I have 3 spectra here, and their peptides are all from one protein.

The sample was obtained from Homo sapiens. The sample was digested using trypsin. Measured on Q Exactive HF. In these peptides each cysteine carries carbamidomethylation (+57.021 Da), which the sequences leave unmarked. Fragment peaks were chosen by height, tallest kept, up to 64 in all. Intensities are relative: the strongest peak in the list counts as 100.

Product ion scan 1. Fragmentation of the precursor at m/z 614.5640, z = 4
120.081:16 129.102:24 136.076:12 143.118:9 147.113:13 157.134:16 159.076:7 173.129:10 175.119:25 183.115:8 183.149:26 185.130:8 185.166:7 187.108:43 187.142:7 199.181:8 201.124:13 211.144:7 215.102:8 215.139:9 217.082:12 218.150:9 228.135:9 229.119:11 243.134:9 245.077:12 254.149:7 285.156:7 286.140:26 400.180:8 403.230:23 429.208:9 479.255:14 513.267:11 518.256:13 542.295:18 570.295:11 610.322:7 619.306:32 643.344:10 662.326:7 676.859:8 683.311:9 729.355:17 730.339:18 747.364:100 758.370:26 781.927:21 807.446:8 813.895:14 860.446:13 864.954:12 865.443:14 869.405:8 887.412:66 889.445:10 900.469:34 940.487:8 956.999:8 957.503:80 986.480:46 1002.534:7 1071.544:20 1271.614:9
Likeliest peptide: KANDITDEVLDGLNPIQTDVER
Certainty: secure, 99%
Peak annotations:
120.081 16 n/a
129.102 24 n/a
136.076 12 n/a
143.118 9 n/a
147.113 13 n/a
157.134 16 n/a
159.076 7 n/a
173.129 10 n/a
175.119 25 y1
183.115 8 b2-NH3
183.149 26 int(PI-CO)
185.130 8 n/a
185.166 7 n/a
187.108 43 int(DV-CO)
187.142 7 n/a
199.181 8 n/a
201.124 13 int(DI-CO)
211.144 7 int(PI)
215.102 8 int(DV)
215.139 9 int(IT)
217.082 12 int(TD)
218.150 9 n/a
228.135 9 int(LN)
229.119 11 int(DI)
243.134 9 n/a
245.077 12 int(DE)
254.149 7 n/a
285.156 7 int(GLN)
286.140 26 int(LDG)
400.180 8 n/a
403.230 23 y3
429.208 9 b4
479.255 14 y8²⁺
513.267 11 n/a
518.256 13 y4
542.295 18 b5
570.295 11 n/a
610.322 7 n/a
619.306 32 y5
643.344 10 b6
662.326 7 n/a
676.859 8 n/a
683.311 9 n/a
729.355 17 y6-H2O
730.339 18 y6-NH3
747.364 100 y6
758.370 26 b7
781.927 21 n/a
807.446 8 n/a
813.895 14 n/a
860.446 13 y7
864.954 12 n/a
865.443 14 n/a
869.405 8 b8-H2O
887.412 66 b8
889.445 10 n/a
900.469 34 n/a
940.487 8 n/a
956.999 8 n/a
957.503 80 y8
986.480 46 b9
1002.534 7 n/a
1071.544 20 y9
1271.614 9 b12

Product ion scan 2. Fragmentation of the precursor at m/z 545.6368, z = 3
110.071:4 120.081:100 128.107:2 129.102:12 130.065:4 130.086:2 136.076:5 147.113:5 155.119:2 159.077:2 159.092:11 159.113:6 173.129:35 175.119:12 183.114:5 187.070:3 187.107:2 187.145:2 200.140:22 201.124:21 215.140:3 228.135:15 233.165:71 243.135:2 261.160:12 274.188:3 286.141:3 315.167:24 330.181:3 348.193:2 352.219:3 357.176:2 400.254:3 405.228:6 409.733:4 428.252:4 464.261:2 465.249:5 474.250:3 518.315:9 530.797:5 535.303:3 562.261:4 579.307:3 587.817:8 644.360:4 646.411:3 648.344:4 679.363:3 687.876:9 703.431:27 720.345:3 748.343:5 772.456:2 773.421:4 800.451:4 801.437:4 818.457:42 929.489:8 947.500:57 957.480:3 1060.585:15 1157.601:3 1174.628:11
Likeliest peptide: FISLNIEDGKLMVR
Certainty: secure, 99%
Peak annotations:
110.071 4 n/a
120.081 100 F immonium
128.107 2 n/a
129.102 12 n/a
130.065 4 n/a
130.086 2 n/a
136.076 5 n/a
147.113 5 n/a
155.119 2 n/a
159.077 2 n/a
159.092 11 n/a
159.113 6 n/a
173.129 35 int(IS-CO)
175.119 12 y1
183.114 5 int(IS-H2O)
187.070 3 n/a
187.107 2 n/a
187.145 2 n/a
200.140 22 int(LN-CO)
201.124 21 int(IS)
215.140 3 int(IE-CO)
228.135 15 int(LN)
233.165 71 a2
243.135 2 int(IE)
261.160 12 b2
274.188 3 y2
286.141 3 n/a
315.167 24 int(SLN)
330.181 3 b3-H2O
348.193 2 b3
352.219 3 y6²⁺
357.176 2 int(NIE)
400.254 3 n/a
405.228 6 y3
409.733 4 y7²⁺
428.252 4 int(ISLN)
464.261 2 n/a
465.249 5 y8-H2O²⁺
474.250 3 y8²⁺
518.315 9 y4
530.797 5 y9²⁺
535.303 3 n/a
562.261 4 n/a
579.307 3 y10-NH3²⁺
587.817 8 y10²⁺
644.360 4 y11²⁺
646.411 3 y5
648.344 4 n/a
679.363 3 y12-NH3²⁺
687.876 9 y12²⁺
703.431 27 y6
720.345 3 n/a
748.343 5 n/a
772.456 2 n/a
773.421 4 n/a
800.451 4 y7-H2O
801.437 4 y7-NH3
818.457 42 y7
929.489 8 y8-H2O
947.500 57 y8
957.480 3 n/a
1060.585 15 y9
1157.601 3 y10-NH3
1174.628 11 y10

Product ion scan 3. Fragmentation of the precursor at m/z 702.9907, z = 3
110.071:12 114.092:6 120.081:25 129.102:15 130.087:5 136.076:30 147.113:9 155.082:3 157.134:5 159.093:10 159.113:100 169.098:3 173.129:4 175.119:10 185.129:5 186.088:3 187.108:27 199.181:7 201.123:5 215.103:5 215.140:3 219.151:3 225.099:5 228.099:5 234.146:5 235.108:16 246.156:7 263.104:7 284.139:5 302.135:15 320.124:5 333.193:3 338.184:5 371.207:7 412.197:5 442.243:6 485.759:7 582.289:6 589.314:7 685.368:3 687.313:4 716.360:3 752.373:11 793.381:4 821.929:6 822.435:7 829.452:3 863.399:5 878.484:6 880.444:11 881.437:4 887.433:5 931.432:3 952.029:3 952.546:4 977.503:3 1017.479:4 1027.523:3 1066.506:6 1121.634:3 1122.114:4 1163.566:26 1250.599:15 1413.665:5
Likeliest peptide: SVDFGSTYSPWQYFAHSK
Certainty: secure, 99%
Peak annotations:
110.071 12 H immonium
114.092 6 n/a
120.081 25 F immonium
129.102 15 y1-H2O
130.087 5 y1-NH3
136.076 30 Y immonium
147.113 9 y1
155.082 3 n/a
157.134 5 n/a
159.093 10 W immonium
159.113 100 a2
169.098 3 b2-H2O
173.129 4 n/a
175.119 10 n/a
185.129 5 n/a
186.088 3 n/a
187.108 27 b2
199.181 7 n/a
201.123 5 n/a
215.103 5 int(VD)
215.140 3 n/a
219.151 3 n/a
225.099 5 int(HS)
228.099 5 n/a
234.146 5 y2
235.108 16 int(DF-CO)
246.156 7 n/a
263.104 7 int(DF)
284.139 5 int(PW)
302.135 15 b3
320.124 5 int(DFG)
333.193 3 n/a
338.184 5 n/a
371.207 7 y3
412.197 5 int(PWQ)
442.243 6 y4
485.759 7 n/a
582.289 6 y9²⁺
589.314 7 y5
685.368 3 n/a
687.313 4 n/a
716.360 3 n/a
752.373 11 y6
793.381 4 n/a
821.929 6 n/a
822.435 7 n/a
829.452 3 n/a
863.399 5 y7-NH3
878.484 6 n/a
880.444 11 y7
881.437 4 n/a
887.433 5 n/a
931.432 3 n/a
952.029 3 n/a
952.546 4 n/a
977.503 3 n/a
1017.479 4 n/a
1027.523 3 n/a
1066.506 6 y8
1121.634 3 n/a
1122.114 4 n/a
1163.566 26 y9
1250.599 15 y10
1413.665 5 y11

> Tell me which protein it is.
Laminin subunit alpha-3 (LAMA3, Q16787).